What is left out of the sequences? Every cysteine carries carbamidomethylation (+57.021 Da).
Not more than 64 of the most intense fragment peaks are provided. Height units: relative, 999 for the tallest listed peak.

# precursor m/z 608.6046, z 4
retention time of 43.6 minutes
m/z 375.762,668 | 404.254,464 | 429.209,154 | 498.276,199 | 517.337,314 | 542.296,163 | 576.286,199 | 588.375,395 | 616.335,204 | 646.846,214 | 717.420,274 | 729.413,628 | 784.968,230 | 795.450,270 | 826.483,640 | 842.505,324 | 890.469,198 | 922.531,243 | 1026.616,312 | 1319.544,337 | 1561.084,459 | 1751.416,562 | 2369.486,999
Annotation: y4 = 404.254, y5 = 517.337, y6 = 588.375, b6 = 616.335, y13^2 = 646.846, y7 = 717.420, b7 = 729.413, y16^2 = 795.450, b8 = 842.505, b18^2 = 922.531, b10 = 1026.616
Proposed peptide: LSAKESLLLALKDAGGFEALVTGK (90%)
Molecular formula: C110H187N27O34 | Neutral mass: 2430.389 Da | Order not fixed by the main ion series: L1-S6, L9-A10, K12-F17, V21-K24

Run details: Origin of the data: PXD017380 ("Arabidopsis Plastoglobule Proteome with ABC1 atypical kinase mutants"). Sample species: Arabidopsis thaliana. Experimental condition: strain: Col-0; time: 2.5 weeks growth; medium: soil, 16 hour photoperiod. The peptides result from digestion with trypsin. MS used: Q Exactive.